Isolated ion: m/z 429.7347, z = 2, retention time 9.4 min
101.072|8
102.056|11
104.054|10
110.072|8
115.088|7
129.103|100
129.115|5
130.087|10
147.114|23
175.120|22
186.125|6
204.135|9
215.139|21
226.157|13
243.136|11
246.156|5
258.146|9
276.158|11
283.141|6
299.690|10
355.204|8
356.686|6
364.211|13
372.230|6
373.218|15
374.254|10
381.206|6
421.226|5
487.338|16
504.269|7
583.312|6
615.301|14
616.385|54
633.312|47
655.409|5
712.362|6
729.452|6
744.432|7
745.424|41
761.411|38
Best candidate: PKEVEEK
Match confidence: 0.98
Modified residues: none; Calculated mass: 857.4494 Da; Matched intensity: 51%; Backbone bonds with an ion: 5 of 6; Neutral mass: 857.455 Da; Specificity: one end was not made by the enzyme; Order taken from the database: V4-E5
Peak annotations: 129.10 y1-H2O+, 633.31 y5+, 761.41 y6+, 147.11 y1+, 615.30 y5-H2O+, 226.16 b2+, 276.16 y2+, 102.06 imm E, 130.09 y1-NH3+, 258.15 y2-H2O+, 355.20 b3+, 504.27 y4+, 356.69 b6++, 583.31 b5+, 712.36 b6+, 381.21 y6++, 421.23 prec-NH3++

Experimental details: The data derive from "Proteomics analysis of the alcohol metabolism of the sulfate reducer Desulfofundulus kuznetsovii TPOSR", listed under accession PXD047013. This sample is of Desulfofundulus sp. TPOSR origin. Recorded for this sample: strain: TPOSR (DSM 110707); genome: GCF_011393055.1; material: cells; treatment: lactate (20 mM) as electron donor; time: mid-exponential phase. The proteins were cleaved with trypsin. Fragmentation: HCD; instrument: Orbitrap Exploris 480.